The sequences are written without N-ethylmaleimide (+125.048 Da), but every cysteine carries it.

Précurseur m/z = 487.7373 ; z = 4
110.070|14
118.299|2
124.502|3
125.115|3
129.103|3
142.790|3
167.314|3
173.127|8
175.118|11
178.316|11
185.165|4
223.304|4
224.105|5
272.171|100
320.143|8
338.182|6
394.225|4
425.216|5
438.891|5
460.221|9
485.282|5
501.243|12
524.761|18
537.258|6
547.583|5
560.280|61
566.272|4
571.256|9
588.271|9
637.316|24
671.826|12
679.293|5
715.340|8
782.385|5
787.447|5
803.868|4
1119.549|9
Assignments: 175.118 = y1 +R, 272.171 = y2 +P, 501.243 = y4 +ND, 588.271 = y5 +S, 338.182 = b3 +SLH, 425.216 = b4 +S, 524.761 = b10++, 1119.549 = b11 +A, 560.280 = b11++, 637.316 = b13++ +PG, 671.826 = b14-H2O++, 715.340 = b15-H2O++, 173.127 = a2, 110.070 = imm H
Assignment: SLHSLNSTHAAPGSSNDPR
Confidence in the match: secure
Modifications: none
Mass error: +0.3 ppm
Intensity explained: 72%
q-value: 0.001
Measured neutral mass: 1946.920 Da
Order taken from the database: S1-H3, L5-A10, P12-G13, N16-D17

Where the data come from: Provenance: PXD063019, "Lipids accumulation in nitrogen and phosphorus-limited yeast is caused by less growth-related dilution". Species listed for the study: Yarrowia lipolytica and Rhodotorula toruloides. Recorded for this sample: strain: IFO0880; material: cells; method: label-free data-dependent acquisition, Orbitrap Fusion Lumos. Cleaved with trypsin. Fragmentation method: HCD.